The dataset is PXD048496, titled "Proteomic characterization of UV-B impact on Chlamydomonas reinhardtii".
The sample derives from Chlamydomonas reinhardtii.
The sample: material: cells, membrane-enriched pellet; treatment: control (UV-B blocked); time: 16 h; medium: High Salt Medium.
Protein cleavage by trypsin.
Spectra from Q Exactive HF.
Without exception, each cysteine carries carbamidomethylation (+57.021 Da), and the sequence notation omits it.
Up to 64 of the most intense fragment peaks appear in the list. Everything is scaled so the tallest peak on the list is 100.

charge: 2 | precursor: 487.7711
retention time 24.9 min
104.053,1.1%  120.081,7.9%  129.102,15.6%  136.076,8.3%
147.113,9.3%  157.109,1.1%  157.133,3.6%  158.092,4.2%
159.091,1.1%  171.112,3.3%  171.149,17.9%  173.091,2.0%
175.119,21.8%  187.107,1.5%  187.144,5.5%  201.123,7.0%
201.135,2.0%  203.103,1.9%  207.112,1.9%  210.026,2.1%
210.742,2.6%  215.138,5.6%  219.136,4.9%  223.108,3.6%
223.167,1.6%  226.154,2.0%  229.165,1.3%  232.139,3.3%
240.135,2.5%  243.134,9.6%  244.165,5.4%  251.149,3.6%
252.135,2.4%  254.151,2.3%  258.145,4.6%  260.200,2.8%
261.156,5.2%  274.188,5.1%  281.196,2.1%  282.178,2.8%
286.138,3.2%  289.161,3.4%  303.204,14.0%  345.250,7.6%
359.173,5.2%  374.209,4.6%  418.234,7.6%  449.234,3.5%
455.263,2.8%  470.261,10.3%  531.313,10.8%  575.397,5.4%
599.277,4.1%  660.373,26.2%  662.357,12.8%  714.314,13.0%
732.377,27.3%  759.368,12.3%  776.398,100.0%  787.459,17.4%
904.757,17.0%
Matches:
* VVNMLDGVK (99%)
Modifications: none; Formula: C42H75N11O13S; Precursor mass error: +1.0 ppm; Intensity explained: 42%; Bond coverage: 6 of 8; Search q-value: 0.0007; Taxon: Chlamydomonas reinhardtii; Neutral mass: 973.528 Da; Order not fixed by the main ion series: G7-V8
Assigned peaks:
104.053,1.1% [imm. M]  120.081,7.9% [none]  129.102,15.6% [y1-18]  136.076,8.3% [none]
147.113,9.3% [y1]  157.109,1.1% [none]  157.133,3.6% [none]  158.092,4.2% [none]
159.091,1.1% [none]  171.112,3.3% [none]  171.149,17.9% [a2]  173.091,2.0% [none]
175.119,21.8% [none]  187.107,1.5% [none]  187.144,5.5% [none]  201.123,7.0% [none]
201.135,2.0% [none]  203.103,1.9% [none]  207.112,1.9% [none]  210.026,2.1% [none]
210.742,2.6% [none]  215.138,5.6% [none]  219.136,4.9% [none]  223.108,3.6% [none]
223.167,1.6% [none]  226.154,2.0% [none]  229.165,1.3% [none]  232.139,3.3% [none]
240.135,2.5% [none]  243.134,9.6% [none]  244.165,5.4% [none]  251.149,3.6% [none]
252.135,2.4% [none]  254.151,2.3% [none]  258.145,4.6% [none]  260.200,2.8% [none]
261.156,5.2% [none]  274.188,5.1% [none]  281.196,2.1% [none]  282.178,2.8% [none]
286.138,3.2% [int LDG]  289.161,3.4% [none]  303.204,14.0% [y3]  345.250,7.6% [none]
359.173,5.2% [int NML]  374.209,4.6% [none]  418.234,7.6% [y4]  449.234,3.5% [none]
455.263,2.8% [none]  470.261,10.3% [none]  531.313,10.8% [y5]  575.397,5.4% [none]
599.277,4.1% [none]  660.373,26.2% [none]  662.357,12.8% [y6]  714.314,13.0% [none]
732.377,27.3% [none]  759.368,12.3% [y7-17]  776.398,100.0% [y7]  787.459,17.4% [none]
904.757,17.0% [none]